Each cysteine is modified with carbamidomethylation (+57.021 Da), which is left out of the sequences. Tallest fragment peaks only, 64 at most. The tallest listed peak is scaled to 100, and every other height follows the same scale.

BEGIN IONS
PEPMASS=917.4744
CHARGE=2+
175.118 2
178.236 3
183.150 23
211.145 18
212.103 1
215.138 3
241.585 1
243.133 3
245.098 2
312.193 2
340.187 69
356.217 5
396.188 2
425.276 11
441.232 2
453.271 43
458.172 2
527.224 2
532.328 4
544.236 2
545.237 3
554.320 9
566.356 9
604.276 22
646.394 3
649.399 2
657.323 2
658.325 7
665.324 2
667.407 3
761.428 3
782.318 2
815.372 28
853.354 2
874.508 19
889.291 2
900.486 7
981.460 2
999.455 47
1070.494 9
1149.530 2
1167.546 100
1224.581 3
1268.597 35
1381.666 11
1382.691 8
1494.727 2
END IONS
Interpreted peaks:
* 604.276 = y5
* 815.372 = y7
* 999.455 = y9
* 1070.494 = y10
* 1167.546 = y11
* 1268.597 = y12
* 211.145 = b2
* 340.187 = b3
* 453.271 = b4
* 566.356 = b5
* 667.407 = b6
* 1149.530 = y11-H2O
* 183.150 = a2
* 312.193 = a3
* 425.276 = a4
* 212.103 = PN internal
* 215.138 = IT internal
* 243.133 = IE internal
* 356.217 = IEI internal
* 396.188 = PSPN internal
* 458.172 = PCEA internal
Putative peptide: PIEIITPAPSPNPCEAK (prob. 99%)
PTMs: only the fixed ones; Calculated mass: 1832.9342 Da; Mass error: +0.0 ppm; Explained intensity: 80%; Bond coverage: 9 of 16; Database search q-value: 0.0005; From protein: Ice-structuring glycoprotein-like isoform X1 (LOC113507722, A0A7E5WZZ1); Location: 60-76; Protein's organism: Trichoplusia ni; Order not shown by the fragments: P1-I2, P9-S10, P11-N12, P13-K17

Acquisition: The study covers Spodoptera frugiperda and Trichoplusia ni. Sample details: strain: High Five; material: cells; extract: tryptic peptides, high pH reversed-phase prefractionated; method: MaxQuant Andromeda peak list, HCD FTMS. The enzyme used for digestion was trypsin. These are deconvoluted peaks, so an ion of higher charge, the precursor included, can appear at its 1+ m/z.